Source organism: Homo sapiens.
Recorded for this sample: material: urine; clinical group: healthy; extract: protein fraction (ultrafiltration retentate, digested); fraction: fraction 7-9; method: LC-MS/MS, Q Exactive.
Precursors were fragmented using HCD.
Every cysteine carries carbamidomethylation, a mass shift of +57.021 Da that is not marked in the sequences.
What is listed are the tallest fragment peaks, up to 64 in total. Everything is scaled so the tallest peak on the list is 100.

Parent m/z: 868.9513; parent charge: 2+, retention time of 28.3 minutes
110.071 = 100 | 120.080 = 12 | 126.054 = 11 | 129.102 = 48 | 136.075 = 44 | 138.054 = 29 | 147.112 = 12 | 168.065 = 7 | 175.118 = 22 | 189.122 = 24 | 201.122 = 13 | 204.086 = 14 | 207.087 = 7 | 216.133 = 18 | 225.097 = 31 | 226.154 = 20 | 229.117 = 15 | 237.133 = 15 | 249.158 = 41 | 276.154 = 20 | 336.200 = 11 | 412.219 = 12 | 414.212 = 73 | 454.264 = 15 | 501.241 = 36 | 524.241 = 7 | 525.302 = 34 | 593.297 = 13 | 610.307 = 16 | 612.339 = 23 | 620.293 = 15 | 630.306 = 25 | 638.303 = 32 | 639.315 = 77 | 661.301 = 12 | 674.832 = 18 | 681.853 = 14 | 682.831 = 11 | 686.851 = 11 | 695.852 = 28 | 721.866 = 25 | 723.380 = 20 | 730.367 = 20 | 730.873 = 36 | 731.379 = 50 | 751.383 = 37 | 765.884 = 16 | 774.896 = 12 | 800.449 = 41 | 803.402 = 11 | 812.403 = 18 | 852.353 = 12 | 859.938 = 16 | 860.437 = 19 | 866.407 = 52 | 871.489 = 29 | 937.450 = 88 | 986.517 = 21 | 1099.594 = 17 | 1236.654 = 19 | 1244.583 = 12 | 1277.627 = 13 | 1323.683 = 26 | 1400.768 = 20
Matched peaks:
189.122 y2 +GL
276.154 y3 +S
800.449 y8
871.489 y9 +A
986.517 y10 +D
1099.594 y11 +I
1236.654 y12 +H
1323.683 y13 +S
730.873 y14++ +H
812.403 y15++ +Y
414.212 b3 +IYH
501.241 b4 +S
638.303 b5 +H
751.383 b6 +I
866.407 b7 +D
937.450 b8 +A
1277.627 b11 +PKD
639.315 b11++
695.852 b12++ +I
731.379 b13++ +A
774.896 b14++ +S
803.402 b15++ +G
721.866 y14-H2O++
620.293 b5-H2O
630.306 b11-H2O++
686.851 b12-H2O++
765.884 b14-H2O++
249.158 a2
610.307 a5
859.938 precursor-H2O++
860.437 precursor-NH3++
201.122 ID-CO internal
207.087 HS-H2O internal
225.097 HS internal
226.154 PK internal
229.117 ID internal
412.219 DAPK internal
454.264 PKDI internal
525.302 PKDIA internal
110.071 Imm-H
136.075 Imm-Y
Top candidate: IYHSHIDAPKDIASGL
Confidence: near certain, 99%
Mods: none
Formula: C78H121N21O24
Mass error: -0.7 ppm
Matched intensity: 76%
Bonds covered: 13 of 15
Protein match: Ceruloplasmin (CP, P00450)
Protein's organism: Homo sapiens